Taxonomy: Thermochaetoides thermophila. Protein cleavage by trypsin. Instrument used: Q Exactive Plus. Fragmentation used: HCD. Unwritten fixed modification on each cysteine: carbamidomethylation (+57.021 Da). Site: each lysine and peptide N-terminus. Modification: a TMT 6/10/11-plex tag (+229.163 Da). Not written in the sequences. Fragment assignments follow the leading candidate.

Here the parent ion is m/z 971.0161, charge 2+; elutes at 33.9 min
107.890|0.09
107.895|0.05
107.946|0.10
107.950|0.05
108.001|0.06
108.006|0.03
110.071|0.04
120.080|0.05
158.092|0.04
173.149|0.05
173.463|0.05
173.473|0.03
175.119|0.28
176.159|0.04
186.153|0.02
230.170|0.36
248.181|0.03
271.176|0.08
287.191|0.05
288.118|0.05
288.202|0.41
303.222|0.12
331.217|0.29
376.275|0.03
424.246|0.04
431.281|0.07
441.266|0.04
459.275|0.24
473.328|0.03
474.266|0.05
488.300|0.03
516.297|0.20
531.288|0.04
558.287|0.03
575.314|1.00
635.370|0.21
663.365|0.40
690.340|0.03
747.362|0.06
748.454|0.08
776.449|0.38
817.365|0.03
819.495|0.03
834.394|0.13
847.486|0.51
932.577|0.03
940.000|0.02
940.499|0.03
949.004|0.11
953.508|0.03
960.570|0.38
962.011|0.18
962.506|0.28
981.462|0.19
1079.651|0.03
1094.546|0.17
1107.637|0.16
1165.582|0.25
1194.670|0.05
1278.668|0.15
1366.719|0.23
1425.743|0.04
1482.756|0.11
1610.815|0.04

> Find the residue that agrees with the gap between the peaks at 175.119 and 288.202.
The step is 113.083; leucine or isoleucine (L/I) has residue mass 113.084 and matches it.

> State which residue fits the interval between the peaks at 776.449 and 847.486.
Delta = 71.037; match: alanine (A) (residue mass 71.037).

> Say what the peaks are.
| m/z | ion |
|---|---|
| 175.119 | y1 +R |
| 288.202 | y2 +I |
| 474.266 | y4 +GE |
| 575.314 | y5 +T |
| 690.340 | y6 +D |
| 747.362 | y7 +G |
| 834.394 | y8 +S |
| 981.462 | y9 +F |
| 1094.546 | y10 +L |
| 1165.582 | y11 +A |
| 1278.668 | y12 +L |
| 1425.743 | y13 +F |
| 1482.756 | y14 +G |
| 1610.815 | y15 +Q |
| 331.217 | b1 +T |
| 459.275 | b2 +Q |
| 516.297 | b3 +G |
| 663.365 | b4 +F |
| 776.449 | b5 +L |
| 847.486 | b6 +A |
| 960.570 | b7 +L |
| 1107.637 | b8 +F |
| 1194.670 | b9 +S |
| 1366.719 | b11 +GD |
| 158.092 | y1-NH3 |
| 271.176 | y2-NH3 |
| 558.287 | y5-NH3 |
| 817.365 | y8-NH3 |
| 441.266 | b2-H2O |
| 303.222 | a1 |
| 431.281 | a2 |
| 488.300 | a3 |
| 635.370 | a4 |
| 748.454 | a5 |
| 819.495 | a6 |
| 932.577 | a7 |
| 962.011 | p-H2O++ |
| 962.506 | p-NH3++ |
| 288.118 | int TGE |
| 120.080 | imm(F) |
| 230.170 | intact tag |

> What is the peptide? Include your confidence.
TQGFLALFSGDTGEIR
Certainty: 99%

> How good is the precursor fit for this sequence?
With a calculated m/z of 971.0176, the error comes to -1.5 ppm.

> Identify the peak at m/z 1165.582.
m/z: 1165.582 | Ion: y11 | Description: the last 11 residues (ALFSGDTGEIR), charge 1+